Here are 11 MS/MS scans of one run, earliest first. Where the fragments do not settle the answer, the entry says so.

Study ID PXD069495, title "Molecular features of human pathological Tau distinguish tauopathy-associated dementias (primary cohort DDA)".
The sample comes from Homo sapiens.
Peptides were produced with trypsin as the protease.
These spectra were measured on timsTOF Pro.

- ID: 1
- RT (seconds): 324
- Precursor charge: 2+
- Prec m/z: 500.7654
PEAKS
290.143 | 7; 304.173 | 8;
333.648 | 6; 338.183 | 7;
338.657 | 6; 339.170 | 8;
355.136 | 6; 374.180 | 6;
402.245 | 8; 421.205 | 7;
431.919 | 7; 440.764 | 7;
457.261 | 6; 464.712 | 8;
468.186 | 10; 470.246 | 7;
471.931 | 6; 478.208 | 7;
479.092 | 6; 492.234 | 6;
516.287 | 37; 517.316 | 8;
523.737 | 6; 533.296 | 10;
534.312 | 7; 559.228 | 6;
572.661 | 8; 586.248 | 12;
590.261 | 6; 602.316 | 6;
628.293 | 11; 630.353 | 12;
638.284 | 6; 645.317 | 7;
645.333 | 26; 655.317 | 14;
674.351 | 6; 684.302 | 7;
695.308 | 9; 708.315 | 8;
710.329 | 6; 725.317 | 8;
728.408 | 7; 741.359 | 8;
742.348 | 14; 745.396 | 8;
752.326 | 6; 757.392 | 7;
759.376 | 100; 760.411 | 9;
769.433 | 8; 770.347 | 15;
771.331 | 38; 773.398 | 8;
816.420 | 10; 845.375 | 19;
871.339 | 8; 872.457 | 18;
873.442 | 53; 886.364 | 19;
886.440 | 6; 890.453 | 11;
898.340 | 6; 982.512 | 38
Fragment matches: y(6) at 759.376 | y(4) at 516.287 | y(5) at 645.333 | y(7) at 872.457 | y(6)-17 at 742.348 | b(3)-17 at 339.170 | y(6)-18 at 741.359 | y(3) at 402.245 | b(3)-18 at 338.183
Suggested sequence: QLNENQVR
Est. probability: 0.95
Competing matches: n/a

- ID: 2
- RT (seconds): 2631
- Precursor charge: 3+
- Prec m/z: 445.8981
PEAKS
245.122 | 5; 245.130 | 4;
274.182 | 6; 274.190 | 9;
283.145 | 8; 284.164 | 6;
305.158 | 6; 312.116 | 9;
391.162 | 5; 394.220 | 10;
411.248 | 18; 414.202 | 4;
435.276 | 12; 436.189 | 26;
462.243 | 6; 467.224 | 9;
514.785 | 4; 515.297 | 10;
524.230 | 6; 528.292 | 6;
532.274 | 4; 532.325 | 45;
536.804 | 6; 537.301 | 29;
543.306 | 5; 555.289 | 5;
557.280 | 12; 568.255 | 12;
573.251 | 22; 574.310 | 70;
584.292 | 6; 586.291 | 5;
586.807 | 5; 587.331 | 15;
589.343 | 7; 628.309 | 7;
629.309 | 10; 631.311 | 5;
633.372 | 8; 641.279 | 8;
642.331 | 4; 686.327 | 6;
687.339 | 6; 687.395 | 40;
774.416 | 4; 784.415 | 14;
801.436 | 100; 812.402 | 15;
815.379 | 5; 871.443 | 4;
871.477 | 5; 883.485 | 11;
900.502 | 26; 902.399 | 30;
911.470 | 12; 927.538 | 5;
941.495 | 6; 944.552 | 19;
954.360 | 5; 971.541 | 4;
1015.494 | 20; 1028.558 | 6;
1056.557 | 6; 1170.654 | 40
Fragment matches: none
Suggested sequence: no peptide assigned

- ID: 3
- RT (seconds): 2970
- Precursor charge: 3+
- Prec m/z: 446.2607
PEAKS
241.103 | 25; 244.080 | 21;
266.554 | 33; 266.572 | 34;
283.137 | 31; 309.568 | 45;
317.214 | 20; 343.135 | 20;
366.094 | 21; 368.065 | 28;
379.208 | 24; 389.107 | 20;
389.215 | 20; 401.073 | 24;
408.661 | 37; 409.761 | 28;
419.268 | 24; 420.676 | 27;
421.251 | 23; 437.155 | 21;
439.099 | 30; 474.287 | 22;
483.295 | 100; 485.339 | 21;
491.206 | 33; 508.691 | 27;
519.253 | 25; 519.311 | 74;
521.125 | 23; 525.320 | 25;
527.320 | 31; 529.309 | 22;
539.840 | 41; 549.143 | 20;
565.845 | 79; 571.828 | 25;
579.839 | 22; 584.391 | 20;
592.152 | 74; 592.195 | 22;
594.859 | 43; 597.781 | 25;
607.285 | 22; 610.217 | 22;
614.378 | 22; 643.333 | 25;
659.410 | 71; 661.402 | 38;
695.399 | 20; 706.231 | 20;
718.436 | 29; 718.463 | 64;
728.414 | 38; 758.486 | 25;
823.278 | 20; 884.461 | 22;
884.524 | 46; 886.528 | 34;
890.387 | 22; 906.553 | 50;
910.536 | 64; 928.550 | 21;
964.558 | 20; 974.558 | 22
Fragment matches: none
Suggested sequence: no reliable match

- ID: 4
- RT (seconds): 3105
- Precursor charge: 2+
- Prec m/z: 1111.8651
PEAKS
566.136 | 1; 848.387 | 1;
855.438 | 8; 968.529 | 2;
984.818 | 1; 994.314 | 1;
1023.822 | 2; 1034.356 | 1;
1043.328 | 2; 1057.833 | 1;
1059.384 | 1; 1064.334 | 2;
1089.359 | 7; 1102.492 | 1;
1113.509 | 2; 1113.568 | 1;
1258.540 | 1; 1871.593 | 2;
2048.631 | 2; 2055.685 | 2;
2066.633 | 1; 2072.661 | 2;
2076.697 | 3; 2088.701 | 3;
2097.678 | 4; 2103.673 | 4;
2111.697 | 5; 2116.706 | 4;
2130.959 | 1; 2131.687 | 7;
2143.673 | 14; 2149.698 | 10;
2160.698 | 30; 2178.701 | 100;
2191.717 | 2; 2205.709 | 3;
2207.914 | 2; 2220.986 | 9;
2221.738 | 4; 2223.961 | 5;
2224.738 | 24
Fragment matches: none
Suggested sequence: no reliable match

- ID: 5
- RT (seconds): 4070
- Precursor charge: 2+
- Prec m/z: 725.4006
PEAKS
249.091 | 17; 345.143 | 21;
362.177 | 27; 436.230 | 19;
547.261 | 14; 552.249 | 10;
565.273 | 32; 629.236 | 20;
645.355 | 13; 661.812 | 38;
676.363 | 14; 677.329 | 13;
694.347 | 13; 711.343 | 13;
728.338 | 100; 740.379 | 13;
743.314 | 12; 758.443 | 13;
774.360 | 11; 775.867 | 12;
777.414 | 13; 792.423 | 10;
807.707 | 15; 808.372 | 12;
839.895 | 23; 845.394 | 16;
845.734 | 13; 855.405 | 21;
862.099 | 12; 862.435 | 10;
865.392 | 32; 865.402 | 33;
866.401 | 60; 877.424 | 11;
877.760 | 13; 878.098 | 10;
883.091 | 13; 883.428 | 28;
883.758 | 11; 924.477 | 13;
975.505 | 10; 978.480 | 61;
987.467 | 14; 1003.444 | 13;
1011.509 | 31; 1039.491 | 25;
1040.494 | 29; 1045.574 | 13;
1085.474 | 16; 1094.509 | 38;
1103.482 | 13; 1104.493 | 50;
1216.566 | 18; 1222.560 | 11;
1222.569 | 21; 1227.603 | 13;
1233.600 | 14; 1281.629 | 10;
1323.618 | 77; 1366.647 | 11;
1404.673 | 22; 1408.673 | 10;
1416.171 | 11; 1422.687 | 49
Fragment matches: y(7) at 758.443 | y(6) at 645.355 | y(9) at 1045.574 | b(7) at 862.435
Suggested sequence: YLQC[Propionamide]ILGVDNIK
Est. probability: 0.60
Competing matches: n/a

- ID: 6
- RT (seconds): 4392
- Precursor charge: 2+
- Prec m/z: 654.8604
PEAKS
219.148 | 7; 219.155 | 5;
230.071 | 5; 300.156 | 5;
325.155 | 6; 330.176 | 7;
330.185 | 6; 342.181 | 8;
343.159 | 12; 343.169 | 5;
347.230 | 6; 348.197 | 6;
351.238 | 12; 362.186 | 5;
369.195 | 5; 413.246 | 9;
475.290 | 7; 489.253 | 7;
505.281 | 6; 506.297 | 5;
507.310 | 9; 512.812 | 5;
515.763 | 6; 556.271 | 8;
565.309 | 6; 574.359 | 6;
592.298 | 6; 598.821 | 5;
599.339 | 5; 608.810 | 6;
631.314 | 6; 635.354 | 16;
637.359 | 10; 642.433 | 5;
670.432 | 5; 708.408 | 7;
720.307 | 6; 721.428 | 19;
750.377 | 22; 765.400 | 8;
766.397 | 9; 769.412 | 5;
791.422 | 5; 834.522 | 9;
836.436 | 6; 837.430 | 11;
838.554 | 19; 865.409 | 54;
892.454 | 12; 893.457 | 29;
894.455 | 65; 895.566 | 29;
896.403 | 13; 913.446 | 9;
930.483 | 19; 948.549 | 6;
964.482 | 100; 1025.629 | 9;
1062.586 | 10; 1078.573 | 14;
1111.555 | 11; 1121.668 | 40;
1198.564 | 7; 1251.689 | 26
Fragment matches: y(6) at 721.428 | y(9) at 1062.586 | y(7) at 834.522 | y(4) at 475.290 | a(2) at 219.148 | y(5) at 574.359 | y(8) at 948.549 | y(3) at 347.230
Suggested sequence: FVNNLFVQLSK
Est. probability: 0.90
Competing matches: n/a

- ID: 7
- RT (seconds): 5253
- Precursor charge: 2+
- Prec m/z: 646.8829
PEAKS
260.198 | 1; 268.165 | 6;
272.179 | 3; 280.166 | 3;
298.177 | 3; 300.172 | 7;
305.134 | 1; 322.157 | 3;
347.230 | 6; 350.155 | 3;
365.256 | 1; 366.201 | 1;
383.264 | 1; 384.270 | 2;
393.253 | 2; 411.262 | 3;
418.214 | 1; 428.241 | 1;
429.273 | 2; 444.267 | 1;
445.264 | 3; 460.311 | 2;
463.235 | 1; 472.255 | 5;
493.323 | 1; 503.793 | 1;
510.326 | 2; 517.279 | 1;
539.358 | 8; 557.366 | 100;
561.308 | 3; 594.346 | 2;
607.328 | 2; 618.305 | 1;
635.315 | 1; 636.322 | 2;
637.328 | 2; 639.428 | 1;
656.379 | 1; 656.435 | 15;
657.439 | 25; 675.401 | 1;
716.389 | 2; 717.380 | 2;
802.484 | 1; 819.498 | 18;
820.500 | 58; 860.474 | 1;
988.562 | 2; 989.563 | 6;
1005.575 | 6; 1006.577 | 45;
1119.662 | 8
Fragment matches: none
Suggested sequence: no peptide assigned

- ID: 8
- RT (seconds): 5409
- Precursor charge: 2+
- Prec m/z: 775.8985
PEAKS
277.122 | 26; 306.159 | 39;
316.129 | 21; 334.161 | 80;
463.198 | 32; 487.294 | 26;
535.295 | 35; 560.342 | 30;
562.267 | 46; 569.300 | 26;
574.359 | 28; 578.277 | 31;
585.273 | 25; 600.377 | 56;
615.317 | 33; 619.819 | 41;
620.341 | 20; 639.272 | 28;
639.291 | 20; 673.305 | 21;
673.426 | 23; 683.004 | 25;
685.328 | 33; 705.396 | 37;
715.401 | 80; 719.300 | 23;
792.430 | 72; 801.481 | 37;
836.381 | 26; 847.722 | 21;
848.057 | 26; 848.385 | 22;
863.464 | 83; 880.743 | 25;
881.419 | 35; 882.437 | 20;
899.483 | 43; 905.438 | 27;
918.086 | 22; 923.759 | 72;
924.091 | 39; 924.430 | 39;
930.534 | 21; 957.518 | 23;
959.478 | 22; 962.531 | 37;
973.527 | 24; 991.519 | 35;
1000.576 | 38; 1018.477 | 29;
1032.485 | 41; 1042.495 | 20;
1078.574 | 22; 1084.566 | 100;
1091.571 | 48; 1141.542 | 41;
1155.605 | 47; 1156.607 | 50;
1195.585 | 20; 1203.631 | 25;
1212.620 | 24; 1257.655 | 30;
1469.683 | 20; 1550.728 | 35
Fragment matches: none
Suggested sequence: no peptide assigned

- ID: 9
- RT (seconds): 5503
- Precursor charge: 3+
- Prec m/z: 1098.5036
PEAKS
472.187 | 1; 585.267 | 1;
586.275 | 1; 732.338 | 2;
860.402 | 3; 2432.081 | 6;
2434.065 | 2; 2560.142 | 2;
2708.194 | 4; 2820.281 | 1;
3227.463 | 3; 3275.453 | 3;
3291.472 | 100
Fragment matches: none
Suggested sequence: no confident match

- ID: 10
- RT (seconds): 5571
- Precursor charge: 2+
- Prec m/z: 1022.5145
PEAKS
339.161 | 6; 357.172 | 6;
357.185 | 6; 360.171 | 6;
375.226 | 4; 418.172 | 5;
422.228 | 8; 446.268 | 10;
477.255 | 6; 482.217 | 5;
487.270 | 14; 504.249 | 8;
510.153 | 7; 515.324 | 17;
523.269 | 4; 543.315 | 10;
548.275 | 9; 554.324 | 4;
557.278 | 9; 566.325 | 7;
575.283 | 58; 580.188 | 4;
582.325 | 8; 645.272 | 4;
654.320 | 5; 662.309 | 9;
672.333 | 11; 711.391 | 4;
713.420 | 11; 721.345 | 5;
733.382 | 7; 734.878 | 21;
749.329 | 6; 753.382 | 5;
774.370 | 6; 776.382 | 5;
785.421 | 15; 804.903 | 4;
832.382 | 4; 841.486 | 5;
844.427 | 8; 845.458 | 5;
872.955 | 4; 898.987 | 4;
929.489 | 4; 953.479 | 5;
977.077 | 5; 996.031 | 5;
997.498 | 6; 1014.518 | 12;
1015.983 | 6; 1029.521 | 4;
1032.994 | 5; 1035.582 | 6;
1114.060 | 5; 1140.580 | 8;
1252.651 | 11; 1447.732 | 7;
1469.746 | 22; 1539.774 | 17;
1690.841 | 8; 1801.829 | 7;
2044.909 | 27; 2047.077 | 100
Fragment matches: none
Suggested sequence: unknown

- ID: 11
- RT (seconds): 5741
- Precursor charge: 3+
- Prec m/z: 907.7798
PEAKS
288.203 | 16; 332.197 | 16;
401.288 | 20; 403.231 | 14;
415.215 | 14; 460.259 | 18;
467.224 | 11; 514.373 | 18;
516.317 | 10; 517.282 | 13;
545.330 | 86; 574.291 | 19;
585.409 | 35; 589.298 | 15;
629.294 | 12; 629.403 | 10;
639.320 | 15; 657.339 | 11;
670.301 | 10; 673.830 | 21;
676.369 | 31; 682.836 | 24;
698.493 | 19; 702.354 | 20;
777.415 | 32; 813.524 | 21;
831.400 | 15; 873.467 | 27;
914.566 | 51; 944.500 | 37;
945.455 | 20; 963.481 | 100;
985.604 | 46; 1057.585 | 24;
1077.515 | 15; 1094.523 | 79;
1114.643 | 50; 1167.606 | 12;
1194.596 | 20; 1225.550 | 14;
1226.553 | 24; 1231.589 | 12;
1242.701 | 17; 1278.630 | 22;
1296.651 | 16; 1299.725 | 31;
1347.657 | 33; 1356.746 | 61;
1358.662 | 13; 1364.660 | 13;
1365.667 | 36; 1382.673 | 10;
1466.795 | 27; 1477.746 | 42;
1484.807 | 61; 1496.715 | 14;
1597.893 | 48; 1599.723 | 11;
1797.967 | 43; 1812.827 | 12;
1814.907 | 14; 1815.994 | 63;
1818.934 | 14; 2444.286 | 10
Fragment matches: none
Suggested sequence: unknown